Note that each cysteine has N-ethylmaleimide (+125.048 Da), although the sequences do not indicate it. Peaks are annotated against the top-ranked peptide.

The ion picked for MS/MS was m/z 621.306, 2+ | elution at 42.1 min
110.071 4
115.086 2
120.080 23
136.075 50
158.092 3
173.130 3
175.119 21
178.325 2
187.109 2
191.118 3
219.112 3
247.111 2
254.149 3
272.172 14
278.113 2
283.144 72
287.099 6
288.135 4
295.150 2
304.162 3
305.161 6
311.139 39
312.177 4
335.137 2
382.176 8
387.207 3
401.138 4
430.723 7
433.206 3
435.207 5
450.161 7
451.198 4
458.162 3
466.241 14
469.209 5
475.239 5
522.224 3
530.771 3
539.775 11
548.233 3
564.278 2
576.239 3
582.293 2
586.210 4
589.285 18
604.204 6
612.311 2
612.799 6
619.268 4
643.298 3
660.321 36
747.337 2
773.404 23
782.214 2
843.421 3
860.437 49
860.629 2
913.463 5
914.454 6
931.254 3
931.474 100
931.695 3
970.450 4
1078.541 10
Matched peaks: 175.119 y1, 312.177 y2, 475.239 y3, 589.285 y4, 660.321 y5, 773.404 y6, 387.207 y6++, 860.437 y7, 430.723 y7++, 931.474 y8, 466.241 y8++, 1078.541 y9, 539.775 y9++, 311.139 b2, 382.176 b3, 469.209 b4, 582.293 b5, 158.092 y1-NH3, 295.150 y2-NH3, 643.298 y5-NH3, 913.463 y8-H2O, 914.454 y8-NH3, 530.771 y9-H2O++, 451.198 b4-H2O, 564.278 b5-H2O, 283.144 a2, 612.799 prec-NH3++, 191.118 internal FA-CO, 219.112 internal FA, 278.113 internal NY, 110.071 imm. H, 120.080 imm. F, 136.075 imm. Y
Best match: YFASLANYHR
Conf.: 0.99
Molecular formula: C58H80N16O15; Calculated monoisotopic mass: 1240.5989 Da; Cleavages seen: 9 of 9; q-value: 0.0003; Residues the ladder does not order: none

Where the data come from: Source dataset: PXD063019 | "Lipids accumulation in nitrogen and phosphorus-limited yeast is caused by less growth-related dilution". Species in the dataset: Yarrowia lipolytica and Rhodotorula toruloides. Sample details: strain: IFO0880; material: cells; method: label-free data-dependent acquisition, Orbitrap Fusion Lumos. Protease for the digest: trypsin. The experiment used HCD for fragmentation.